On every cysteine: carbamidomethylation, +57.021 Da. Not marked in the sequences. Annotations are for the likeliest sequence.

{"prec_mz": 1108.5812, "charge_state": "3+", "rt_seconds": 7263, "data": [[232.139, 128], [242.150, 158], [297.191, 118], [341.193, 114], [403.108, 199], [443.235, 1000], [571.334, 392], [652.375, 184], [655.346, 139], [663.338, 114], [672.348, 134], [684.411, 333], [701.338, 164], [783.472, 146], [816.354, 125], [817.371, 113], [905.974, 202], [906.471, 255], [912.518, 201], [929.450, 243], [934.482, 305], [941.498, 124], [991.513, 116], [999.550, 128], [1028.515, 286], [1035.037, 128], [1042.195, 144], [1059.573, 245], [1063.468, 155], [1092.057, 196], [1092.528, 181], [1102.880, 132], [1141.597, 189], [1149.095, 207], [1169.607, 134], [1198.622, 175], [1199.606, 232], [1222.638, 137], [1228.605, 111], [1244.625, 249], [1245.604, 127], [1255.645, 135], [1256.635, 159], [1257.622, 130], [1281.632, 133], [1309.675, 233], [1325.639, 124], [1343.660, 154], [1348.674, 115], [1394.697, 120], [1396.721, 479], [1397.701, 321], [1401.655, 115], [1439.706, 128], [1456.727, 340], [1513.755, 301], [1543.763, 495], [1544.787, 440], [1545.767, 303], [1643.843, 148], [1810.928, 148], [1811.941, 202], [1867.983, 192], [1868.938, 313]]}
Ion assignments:
mz,ion
232.139,y2 +GR
443.235,y4 +PN
571.334,y5 +K
684.411,y6 +L
783.472,y7 +V
912.518,y8 +E
1059.573,y9 +F
1222.638,y10 +Y
1309.675,y11 +S
655.346,y11²⁺
1396.721,y12 +S
1543.763,y13 +F
1810.928,y16 +PAV
905.974,y16²⁺
1867.983,y17 +G
934.482,y17²⁺
1092.057,y20²⁺ +DSI
701.338,b7
816.354,b8 +D
929.450,b9 +I
1028.515,b10 +V
1141.597,b11 +L
1256.635,b12 +D
1343.660,b13 +S
672.348,b13²⁺
1456.727,b14 +I
1513.755,b15 +G
1325.639,b13-H2O
663.338,b13-H2O²⁺
1439.706,b14-NH3
1102.880,parent-NH3³⁺
906.471,y16²⁺ iso1
1811.941,y16 iso1
Possible peptides:
* SLN(deam)GEKADIVLDSIGPAVFSSYFEVLKPNGR - 90%
Mods: deamidation on N3
Elemental formula: C150H235N37O48
Monoisotopic mass: 3322.7085 Da
Mass error: +4.0 ppm
Bond coverage: 20 of 30
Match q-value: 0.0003
Source protein: Oxidoreductase (BATR1942_07305, A0ABN3Z8R7)

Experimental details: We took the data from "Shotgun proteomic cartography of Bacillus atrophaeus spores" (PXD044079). This one is from Bacillus atrophaeus ATCC 9372. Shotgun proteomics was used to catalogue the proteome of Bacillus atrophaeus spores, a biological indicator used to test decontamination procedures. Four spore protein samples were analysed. Experimental condition: strain: ATCC 9372; material: spores; extract: SDS-PAGE single band, trypsin digest. Peptides were generated by digestion with trypsin. The peptides were measured on Q Exactive HF.